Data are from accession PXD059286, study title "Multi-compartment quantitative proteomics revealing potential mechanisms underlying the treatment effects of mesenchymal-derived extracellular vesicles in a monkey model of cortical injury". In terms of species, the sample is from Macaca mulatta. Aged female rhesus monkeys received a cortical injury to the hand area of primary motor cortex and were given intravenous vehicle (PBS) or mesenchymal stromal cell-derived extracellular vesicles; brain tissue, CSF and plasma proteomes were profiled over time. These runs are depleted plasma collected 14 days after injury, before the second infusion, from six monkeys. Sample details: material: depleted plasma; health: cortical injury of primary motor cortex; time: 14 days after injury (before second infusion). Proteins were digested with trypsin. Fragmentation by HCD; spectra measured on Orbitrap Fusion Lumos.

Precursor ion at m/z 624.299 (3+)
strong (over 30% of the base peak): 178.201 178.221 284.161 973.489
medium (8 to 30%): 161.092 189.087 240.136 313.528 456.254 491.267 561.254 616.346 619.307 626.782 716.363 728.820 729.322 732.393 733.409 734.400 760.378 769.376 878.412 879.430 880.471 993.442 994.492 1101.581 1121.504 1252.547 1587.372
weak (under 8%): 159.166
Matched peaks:
456.254 → y4
878.412 → y7
993.442 → y8
1121.504 → y9
561.254 → y9^2
1252.547 → y10
626.782 → y10^2
728.820 → y12^2
189.087 → b2
284.161 → b3-H2O
161.092 → a2
729.322 → y12^2 M+1
Suggested sequence: TSLLGFMQDYMQHATK
Chance of being right: 90%
Backbone bonds with an ion: 7 of 15 | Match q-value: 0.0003 | Precursor neutral mass: 1869.875 Da | Order not fixed by the main ion series: T1-S2, G5-F6, Y10-Q12, H13-K16